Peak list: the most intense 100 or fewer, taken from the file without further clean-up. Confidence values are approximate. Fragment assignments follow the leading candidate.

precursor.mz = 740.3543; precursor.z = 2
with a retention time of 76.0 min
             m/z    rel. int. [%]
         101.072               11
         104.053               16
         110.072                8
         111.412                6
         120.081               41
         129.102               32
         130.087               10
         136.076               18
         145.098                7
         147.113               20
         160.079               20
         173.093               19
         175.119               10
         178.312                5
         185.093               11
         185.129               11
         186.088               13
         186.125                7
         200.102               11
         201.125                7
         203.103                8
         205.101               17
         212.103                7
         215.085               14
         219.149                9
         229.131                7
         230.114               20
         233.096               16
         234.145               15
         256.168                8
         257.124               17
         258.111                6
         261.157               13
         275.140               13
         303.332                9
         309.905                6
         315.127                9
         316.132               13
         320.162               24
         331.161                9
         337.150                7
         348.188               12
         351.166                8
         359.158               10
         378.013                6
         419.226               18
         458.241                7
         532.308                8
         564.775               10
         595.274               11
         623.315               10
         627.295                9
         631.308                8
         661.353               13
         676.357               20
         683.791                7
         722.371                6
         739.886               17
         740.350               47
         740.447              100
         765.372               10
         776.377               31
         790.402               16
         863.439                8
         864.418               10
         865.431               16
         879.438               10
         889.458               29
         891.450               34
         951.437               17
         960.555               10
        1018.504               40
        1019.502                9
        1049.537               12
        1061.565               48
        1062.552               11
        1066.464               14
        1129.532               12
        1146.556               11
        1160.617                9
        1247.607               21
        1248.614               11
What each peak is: {"101.072": "imm. Q", "104.053": "imm. M", "129.102": "y1-H2O", "130.087": "y1-NH3", "147.113": "y1", "205.101": "a2", "215.085": "b2-H2O", "233.096": "b2", "234.145": "y2", "316.132": "b3-H2O", "331.161": "y3-NH3", "348.188": "y3", "359.158": "internal-TQE", "419.226": "y4", "532.308": "y5", "564.775": "y10-H2O²⁺", "661.353": "y6", "740.350": "precursor²⁺", "776.377": "y7", "889.458": "y8", "1018.504": "y9", "1019.502": "y9 M+1", "1129.532": "y10-NH3", "1146.556": "y10", "1247.607": "y11", "1248.614": "y11 M+1"}
ID: MTTQELDELANSK - 0.99
Modified residues: none; Molecular formula: C60H102N16O25S; Calculated monoisotopic mass: 1478.6923 Da; Mass error: +1.2 ppm; Intensity explained: 36%; Measured neutral mass: 1478.694 Da; Termini: one end was not made by the enzyme; Residues whose order the peaks leave open: M1-T2

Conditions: Proteins were subjected to digestion with trypsin. Fragmentation was done with HCD.